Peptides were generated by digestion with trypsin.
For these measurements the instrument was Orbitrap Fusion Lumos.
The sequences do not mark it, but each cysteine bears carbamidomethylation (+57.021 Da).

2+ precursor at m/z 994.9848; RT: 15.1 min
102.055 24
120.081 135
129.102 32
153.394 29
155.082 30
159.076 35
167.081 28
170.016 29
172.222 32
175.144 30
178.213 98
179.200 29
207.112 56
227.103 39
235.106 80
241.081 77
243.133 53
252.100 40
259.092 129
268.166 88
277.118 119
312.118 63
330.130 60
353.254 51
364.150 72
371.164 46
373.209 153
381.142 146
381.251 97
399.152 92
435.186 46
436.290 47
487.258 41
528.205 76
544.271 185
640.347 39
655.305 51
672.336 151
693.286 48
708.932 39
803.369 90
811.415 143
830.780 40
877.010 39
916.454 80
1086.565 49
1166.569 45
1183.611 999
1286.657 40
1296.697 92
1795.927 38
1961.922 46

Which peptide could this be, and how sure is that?
- EEASFELPGLLMQGNPEK, confident

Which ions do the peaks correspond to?
102.055 [a1], 120.081 [immonium F], 129.102 [y1-H2O], 155.082 [int PG], 159.076 [int AS], 207.112 [int SF-CO], 227.103 [int PE], 235.106 [int SF], 241.081 [b2-H2O], 243.133 [int EL], 259.092 [b2], 268.166 [int LPG], 277.118 [int FE], 312.118 [b3-H2O], 330.130 [b3], 364.150 [int SFE], 373.209 [y3], 381.251 [int LPGL], 399.152 [b4-H2O], 435.186 [int EASF], 487.258 [y4], 544.271 [y5], 640.347 [y12-NH3(2+)], 655.305 [y6-NH3], 672.336 [y6], 803.369 [y7], 916.454 [y8], 1086.565 [y10], 1166.569 [y11-NH3], 1183.611 [y11], 1296.697 [y12]

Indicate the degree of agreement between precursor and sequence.
We calculate m/z 994.9853, so the error is -0.5 ppm.